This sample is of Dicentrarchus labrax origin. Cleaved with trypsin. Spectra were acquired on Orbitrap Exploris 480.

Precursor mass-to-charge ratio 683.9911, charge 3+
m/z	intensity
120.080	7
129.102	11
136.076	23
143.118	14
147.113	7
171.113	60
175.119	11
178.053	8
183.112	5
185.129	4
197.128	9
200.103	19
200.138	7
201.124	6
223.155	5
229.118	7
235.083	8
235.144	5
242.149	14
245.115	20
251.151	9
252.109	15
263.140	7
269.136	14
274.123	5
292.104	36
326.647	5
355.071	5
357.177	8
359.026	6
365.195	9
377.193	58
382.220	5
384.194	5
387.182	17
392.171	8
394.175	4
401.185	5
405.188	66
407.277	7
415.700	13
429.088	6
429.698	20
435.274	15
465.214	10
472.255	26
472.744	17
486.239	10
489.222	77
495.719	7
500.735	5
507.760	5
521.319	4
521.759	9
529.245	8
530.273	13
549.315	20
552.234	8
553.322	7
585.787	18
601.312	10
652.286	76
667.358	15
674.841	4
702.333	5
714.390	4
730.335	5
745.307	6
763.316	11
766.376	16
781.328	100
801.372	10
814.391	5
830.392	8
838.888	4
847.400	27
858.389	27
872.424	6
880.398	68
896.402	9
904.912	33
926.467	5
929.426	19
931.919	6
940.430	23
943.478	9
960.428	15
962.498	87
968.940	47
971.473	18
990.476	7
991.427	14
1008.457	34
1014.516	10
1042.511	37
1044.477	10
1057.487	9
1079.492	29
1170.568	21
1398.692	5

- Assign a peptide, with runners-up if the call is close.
    LGAN(+0.98)GRQC(+57.02)IAQVEYPC(+57.02)GR	near certain

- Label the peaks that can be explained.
  136.076 Imm-Y, 143.118 a(2), 171.113 b(2), 175.119 y(1), 185.129 IA internal, 200.103 AQ internal, 201.124 VE-CO internal, 229.118 VE internal, 242.149 b(3), 245.115 y(4) 2+, 274.123 C(+57.02)I internal, 326.647 y(5) 2+, 357.177 b(4), 392.171 y(3), 429.698 b(8) 2+, 486.239 b(9) 2+, 489.222 y(4), 521.759 b(10) 2+, 585.787 b(11) 2+, 652.286 y(5), 763.316 y(6)-H2O, 781.328 y(6), 830.392 a(8), 838.888 y(14)-NH3 2+, 847.400 y(14) 2+, 858.389 b(8), 880.398 y(7), 896.402 y(15)-NH3 2+, 904.912 y(15) 2+, 929.426 b(17)-H2O 2+, 931.919 y(16)-NH3 2+, 940.430 y(16) 2+, 943.478 a(9), 960.428 y(17)-NH3 2+, 968.940 y(17) 2+, 971.473 b(9), 991.427 y(8)-NH3, 1008.457 y(8), 1014.516 a(10), 1042.511 b(10), 1079.492 y(9), 1170.568 b(11)

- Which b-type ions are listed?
  b2, b3, b4, b8, b9, b10 and b11.

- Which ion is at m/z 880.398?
  The ion at m/z 880.398 is y(7), corresponding to the last 7 residues (VEYPCGR), charge 1+.

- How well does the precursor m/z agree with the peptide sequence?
  Compared with the calculated m/z (683.9913), the error amounts to -0.3 ppm.

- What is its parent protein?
  Coagulation factor VIIi (A0A8C4HB75), residues 177 to 194 (not unique: other genes encoding it, 5).